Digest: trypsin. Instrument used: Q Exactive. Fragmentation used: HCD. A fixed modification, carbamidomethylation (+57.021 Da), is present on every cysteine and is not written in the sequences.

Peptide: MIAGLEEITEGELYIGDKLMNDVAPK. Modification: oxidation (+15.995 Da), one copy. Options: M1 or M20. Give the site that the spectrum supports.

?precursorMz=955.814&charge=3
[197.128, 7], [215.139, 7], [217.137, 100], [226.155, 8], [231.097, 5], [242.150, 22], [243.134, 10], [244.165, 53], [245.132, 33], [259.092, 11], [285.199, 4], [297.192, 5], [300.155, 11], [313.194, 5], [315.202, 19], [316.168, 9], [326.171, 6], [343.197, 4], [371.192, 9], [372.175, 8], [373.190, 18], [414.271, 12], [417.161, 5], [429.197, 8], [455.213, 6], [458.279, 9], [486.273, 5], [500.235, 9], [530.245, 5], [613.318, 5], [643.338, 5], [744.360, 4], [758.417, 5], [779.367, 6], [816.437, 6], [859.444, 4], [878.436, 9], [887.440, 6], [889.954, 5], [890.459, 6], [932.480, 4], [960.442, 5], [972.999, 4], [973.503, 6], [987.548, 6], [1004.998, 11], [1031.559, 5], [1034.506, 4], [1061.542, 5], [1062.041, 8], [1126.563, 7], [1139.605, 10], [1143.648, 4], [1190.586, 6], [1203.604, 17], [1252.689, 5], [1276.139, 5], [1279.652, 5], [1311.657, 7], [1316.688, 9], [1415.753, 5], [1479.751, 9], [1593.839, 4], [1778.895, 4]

b2 at 245.132, b4 at 373.190 and y11 at 1203.604 can be matched with the modification on M20, but not with it on M1. The site of modification is M20; the peptide is MIAGLEEITEGELYIGDKLM[+15.9949]NDVAPK.

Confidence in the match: confident
Annotated peaks: 244.165: y2; 315.202: y3; 414.271: y4; 643.338: y6; 1031.559: y9; 1203.604: y11; 1316.688: y12; 1479.751: y13; 1778.895: y16; 889.954: y16^2; 1004.998: y18^2; 1061.542: y19^2; 1190.586: y21^2; 245.132: b2; 316.168: b3; 373.190: b4; 486.273: b5; 744.360: b7; 226.155: y2-H2O; 297.192: y3-H2O; 1139.605: y11-CH4SO; 1252.689: y12-CH4SO; 1415.753: y13-CH4SO; 972.999: y18-CH4SO^2; 217.137: a2; 458.279: a5; 197.128: IT-H2O internal; 215.139: IT internal; 231.097: TE internal; 242.150: IAG internal; 243.134: LE internal; 259.092: EE internal; 300.155: GLE internal; 371.192: AGLE internal; 372.175: LEE internal; 417.161: TEGE internal; 429.197: GLEE internal; 890.459: y16^2 isotope; 973.503: y18-CH4SO^2 isotope; 1062.041: y19^2 isotope